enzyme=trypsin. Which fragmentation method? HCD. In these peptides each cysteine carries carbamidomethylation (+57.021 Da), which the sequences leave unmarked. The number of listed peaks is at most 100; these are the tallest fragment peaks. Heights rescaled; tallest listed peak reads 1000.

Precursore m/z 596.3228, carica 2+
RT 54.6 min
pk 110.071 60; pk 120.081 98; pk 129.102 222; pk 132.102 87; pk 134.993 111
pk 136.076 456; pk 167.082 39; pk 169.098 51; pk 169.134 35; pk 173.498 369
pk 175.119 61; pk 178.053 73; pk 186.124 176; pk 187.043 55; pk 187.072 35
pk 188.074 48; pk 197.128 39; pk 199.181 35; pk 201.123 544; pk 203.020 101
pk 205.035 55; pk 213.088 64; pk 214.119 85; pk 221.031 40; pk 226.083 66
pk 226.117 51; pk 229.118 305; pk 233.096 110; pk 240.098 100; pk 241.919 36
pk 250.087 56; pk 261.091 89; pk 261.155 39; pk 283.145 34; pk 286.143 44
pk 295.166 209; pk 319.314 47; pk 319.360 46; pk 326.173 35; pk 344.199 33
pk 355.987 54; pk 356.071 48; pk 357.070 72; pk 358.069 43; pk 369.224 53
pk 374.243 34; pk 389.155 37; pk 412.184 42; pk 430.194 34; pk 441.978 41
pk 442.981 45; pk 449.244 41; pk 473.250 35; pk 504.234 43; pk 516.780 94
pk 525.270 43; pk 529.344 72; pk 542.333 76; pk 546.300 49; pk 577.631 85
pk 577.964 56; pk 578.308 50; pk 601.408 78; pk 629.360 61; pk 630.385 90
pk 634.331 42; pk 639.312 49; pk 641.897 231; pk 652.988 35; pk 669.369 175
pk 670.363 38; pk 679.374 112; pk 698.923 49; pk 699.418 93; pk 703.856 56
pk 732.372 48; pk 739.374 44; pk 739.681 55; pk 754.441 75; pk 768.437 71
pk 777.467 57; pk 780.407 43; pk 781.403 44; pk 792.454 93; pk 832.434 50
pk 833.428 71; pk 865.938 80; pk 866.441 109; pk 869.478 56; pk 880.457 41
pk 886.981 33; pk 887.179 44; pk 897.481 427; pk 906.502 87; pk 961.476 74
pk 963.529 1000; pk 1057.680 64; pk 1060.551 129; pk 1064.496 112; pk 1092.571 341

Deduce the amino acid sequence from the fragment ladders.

Precursor at m/z 596.3228 and 2+, hence neutral mass 1190.631 Da.

From a start of water plus a proton (19.018), the y ions read from the C-terminal end:
y1 132.102: +113.084 = L/I
y2 295.166: +163.064 = Y
y(n) 679.374: +384.208 = a gap of unknown composition
y(n) 792.454: +113.080 = L/I
y(n) 906.502: +114.048 = N
y(n) 963.529: +57.027 = G
y(n) 1092.571: +129.042 = E
Beyond the last y ion, up to the whole peptide (MH+): 99.07 = V

Stepping through the b ions from the N-terminus, beginning from a proton (1.007):
b2 229.118: +228.111 = a gap, perhaps D + L/I, or E + V, or M + P
b3 286.143: +57.025 = G
b(n) 669.369: +383.226 = a gap of unknown composition
b(n) 768.437: +99.068 = V
b(n) 897.481: +129.044 = E
b(n) 1060.551: +163.070 = Y
Last b -> MH+ - H2O (whole peptide): 113.08 = L/I

Between the cleavages of b 669.369 and y 679.374, by the precursor mass: 156.10 = R

The spectrum is assigned to VEGNLRVEYL, calculated mass 1190.630 Da. The mass differences alone cannot distinguish L from I.

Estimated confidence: 99%
Explained peaks:
- y1, 132.102
- imm. Y, 136.076
- internal-EG, 187.072
- a2, 201.123
- b2, 229.118
- b3, 286.143
- y2, 295.166
- b8^2, 449.244
- b6, 669.369
- y5, 679.374
- b7, 768.437
- y6, 792.454
- b8-NH3, 880.457
- b8, 897.481
- y7, 906.502
- y8, 963.529
- b9, 1060.551
- y9, 1092.571